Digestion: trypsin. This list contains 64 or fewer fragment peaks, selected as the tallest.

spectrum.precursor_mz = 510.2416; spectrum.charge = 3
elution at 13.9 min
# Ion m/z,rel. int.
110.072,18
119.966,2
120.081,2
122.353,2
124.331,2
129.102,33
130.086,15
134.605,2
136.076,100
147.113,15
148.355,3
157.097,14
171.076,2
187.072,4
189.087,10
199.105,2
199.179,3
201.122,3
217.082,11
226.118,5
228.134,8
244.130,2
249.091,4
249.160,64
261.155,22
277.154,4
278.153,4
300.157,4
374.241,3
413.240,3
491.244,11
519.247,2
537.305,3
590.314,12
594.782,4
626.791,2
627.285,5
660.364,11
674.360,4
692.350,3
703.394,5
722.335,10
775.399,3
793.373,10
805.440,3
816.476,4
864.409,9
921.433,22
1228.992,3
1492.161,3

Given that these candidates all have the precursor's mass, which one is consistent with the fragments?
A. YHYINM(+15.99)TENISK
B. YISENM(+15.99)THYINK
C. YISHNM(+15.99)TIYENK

B
Counting the matched b and y ions gives 2 for A, 8 for B and 4 for C.

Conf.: almost certain, 99%
Peak identities: 136.076 imm Y, 249.160 a2, 129.102 y1-H2O, 261.155 y2, 110.072 imm H, 147.113 y1, 130.086 y1-NH3, 217.082 internal SE, 189.087 internal SE-CO, 228.134 internal IN, 249.091 internal M(+15.99)T, 674.360 y5, 594.782 y10-CH4SO++, 277.154 b2, 775.399 y6, 537.305 y4, 374.241 y3, 201.122 internal IS, 244.130 y2-NH3, 626.791 y10++